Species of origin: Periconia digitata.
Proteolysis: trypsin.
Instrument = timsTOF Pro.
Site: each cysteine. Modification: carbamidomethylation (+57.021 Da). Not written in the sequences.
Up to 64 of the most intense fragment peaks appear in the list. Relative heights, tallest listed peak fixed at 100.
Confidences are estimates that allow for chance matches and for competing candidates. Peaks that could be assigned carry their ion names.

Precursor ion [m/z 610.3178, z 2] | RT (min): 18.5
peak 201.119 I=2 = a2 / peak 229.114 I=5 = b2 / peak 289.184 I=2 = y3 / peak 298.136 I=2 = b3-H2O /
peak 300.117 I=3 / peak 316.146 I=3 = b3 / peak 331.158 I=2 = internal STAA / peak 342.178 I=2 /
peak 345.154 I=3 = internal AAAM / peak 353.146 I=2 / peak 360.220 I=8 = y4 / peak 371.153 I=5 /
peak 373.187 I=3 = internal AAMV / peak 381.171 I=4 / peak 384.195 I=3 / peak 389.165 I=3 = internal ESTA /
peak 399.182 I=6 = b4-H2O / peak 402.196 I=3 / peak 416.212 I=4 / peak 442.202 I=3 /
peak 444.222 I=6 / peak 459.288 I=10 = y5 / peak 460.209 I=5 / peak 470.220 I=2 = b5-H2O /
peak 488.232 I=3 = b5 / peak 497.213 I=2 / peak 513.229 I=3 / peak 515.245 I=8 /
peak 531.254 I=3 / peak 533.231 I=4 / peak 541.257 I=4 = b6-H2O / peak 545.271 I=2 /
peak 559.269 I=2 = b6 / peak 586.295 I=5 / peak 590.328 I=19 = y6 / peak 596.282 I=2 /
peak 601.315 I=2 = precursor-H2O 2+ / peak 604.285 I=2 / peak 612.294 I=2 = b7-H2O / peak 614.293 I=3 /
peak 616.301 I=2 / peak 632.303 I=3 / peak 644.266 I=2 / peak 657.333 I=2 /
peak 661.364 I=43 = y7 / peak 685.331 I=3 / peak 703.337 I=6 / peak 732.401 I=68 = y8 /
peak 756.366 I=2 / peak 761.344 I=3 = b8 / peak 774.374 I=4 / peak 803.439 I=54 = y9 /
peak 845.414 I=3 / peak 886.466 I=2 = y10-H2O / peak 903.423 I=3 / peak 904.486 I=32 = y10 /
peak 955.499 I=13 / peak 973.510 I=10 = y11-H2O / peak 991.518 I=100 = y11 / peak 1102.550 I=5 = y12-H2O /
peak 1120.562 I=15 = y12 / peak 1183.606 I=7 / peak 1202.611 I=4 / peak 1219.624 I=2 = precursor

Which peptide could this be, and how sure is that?
VESTAAAMVAAAK (prob. 99%)